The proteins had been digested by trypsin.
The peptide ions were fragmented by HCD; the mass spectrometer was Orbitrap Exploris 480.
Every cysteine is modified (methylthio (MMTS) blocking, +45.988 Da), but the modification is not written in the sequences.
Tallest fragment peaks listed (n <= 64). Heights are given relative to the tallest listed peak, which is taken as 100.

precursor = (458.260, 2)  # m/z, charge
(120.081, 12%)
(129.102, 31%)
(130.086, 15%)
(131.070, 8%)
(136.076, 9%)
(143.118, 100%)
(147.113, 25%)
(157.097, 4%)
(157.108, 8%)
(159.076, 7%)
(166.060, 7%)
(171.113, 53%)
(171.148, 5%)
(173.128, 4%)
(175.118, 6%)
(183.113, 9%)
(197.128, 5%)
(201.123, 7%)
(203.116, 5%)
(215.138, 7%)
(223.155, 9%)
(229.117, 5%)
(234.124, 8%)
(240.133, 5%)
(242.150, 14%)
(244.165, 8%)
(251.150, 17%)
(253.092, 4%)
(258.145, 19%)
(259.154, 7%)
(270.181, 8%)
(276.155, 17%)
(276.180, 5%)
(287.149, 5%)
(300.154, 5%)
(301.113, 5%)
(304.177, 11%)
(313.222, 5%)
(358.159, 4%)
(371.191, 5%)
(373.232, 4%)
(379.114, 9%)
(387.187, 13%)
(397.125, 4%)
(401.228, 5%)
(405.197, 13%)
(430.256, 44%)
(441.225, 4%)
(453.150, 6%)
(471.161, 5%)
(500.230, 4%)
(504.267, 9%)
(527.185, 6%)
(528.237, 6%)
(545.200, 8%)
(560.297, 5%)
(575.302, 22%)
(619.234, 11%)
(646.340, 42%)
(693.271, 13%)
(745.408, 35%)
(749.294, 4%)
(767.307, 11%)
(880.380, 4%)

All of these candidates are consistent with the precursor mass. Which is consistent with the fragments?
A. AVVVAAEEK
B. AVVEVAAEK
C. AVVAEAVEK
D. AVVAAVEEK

Candidate D: AVVAAVEEK. Matched fragment ions of the b and y series: 7 for A, 7 for B, 7 for C and 9 for D.

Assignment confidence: 0.99
Fragment matches: 143.118 -> a2, 171.113 -> b2, 646.340 -> y6, 745.408 -> y7, 129.102 -> y1-18, 147.113 -> y1, 575.302 -> y5, 258.145 -> y2-18, 276.155 -> y2, 130.086 -> y1-17, 242.150 -> internal VAA, 387.187 -> y3-18, 405.197 -> y3, 504.267 -> y4, 270.181 -> b3, 201.123 -> internal VE-28, 229.117 -> internal VE, 371.191 -> internal AAVE, 300.154 -> internal AVE, 358.159 -> internal VEE